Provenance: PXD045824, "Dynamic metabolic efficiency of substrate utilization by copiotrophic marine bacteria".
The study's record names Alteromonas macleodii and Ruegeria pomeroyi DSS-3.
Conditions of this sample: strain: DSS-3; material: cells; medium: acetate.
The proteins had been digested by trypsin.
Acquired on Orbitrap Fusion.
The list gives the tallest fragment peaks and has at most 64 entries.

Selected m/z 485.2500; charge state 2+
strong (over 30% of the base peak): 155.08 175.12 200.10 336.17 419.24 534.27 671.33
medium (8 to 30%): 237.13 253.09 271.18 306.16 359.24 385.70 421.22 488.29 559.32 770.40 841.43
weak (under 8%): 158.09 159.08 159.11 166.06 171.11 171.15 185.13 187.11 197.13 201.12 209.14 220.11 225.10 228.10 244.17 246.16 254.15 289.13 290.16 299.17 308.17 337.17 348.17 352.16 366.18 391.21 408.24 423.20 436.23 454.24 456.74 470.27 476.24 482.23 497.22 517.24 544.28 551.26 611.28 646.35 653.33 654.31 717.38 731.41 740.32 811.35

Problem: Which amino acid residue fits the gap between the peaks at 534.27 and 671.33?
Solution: The gap amounts to 137.06; the matching residue is histidine (H) at residue mass 137.06.

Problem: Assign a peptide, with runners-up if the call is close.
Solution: GAAVHDLMR (almost certain, 99%)

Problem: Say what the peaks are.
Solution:
158.09: y1-NH3
171.11: internal-AV
175.12: y1
200.10: b3
209.14: internal-VH-CO
225.10: internal-HD-CO
237.13: internal-VH
253.09: internal-HD
271.18: a4
289.13: y2-NH3
299.17: b4
306.16: y2
308.17: internal-AVH
336.17: y5 2+
352.16: internal-VHD
366.18: internal-HDL
385.70: y6 2+
408.24: a5
419.24: y3
421.22: y7 2+
423.20: internal-AVHD
436.23: b5
456.74: y8 2+
476.24: prec-H2O 2+
497.22: internal-HDLM
517.24: y4-NH3
534.27: y4
551.26: b6
654.31: y5-NH3
671.33: y5
770.40: y6
841.43: y7
Further peaks fit a co-eluting peptide: GTSHVEEASAEIAR (3+, m/z 486.24): b2 159.08, y2 246.16, y3 359.24, b5 482.23, y4 488.29, y5 559.32, y6 646.35, y7 717.38, b7 740.32